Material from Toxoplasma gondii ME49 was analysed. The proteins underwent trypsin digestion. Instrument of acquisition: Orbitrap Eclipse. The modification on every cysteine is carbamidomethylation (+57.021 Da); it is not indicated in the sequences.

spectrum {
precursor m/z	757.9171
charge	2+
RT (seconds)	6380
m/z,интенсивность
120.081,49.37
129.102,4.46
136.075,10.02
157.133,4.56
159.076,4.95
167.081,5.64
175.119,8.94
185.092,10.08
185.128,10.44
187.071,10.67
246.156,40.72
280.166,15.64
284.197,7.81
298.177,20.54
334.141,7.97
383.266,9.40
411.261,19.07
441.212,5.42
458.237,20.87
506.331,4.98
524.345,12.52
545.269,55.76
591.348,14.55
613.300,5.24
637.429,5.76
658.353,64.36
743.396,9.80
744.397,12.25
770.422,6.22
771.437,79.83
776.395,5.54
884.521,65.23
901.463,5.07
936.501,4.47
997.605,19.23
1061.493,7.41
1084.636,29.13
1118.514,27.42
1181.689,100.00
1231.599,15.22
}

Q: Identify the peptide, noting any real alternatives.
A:
  DAFPSLLLLSPDAR (0.99)

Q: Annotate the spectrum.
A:
120.081  immonium F
159.076  a2
167.081  int(PS-H2O)
175.119  y1
185.092  int(PS)
187.071  b2
246.156  y2
280.166  int(PSL-H2O)
298.177  int(PSL)
334.141  b3
411.261  int(PSLL)
441.212  y4-NH3
458.237  y4
524.345  int(PSLLL)
545.269  y5
591.348  y11++
613.300  b6-H2O
637.429  int(PSLLLL)
658.353  y6
744.397  b7
771.437  y7
884.521  y8
997.605  y9
1084.636  y10
1181.689  y11

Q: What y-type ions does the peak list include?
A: y1, y2, y4, y5, y6, y7, y8, y9, y10 and y11.

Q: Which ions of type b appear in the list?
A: b2, b3 and b7.

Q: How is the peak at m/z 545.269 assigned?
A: Ion: y5. m/z: 545.269. Corresponds to the last 5 residues (SPDAR), charge 1+.

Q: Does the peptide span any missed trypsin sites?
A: Zero.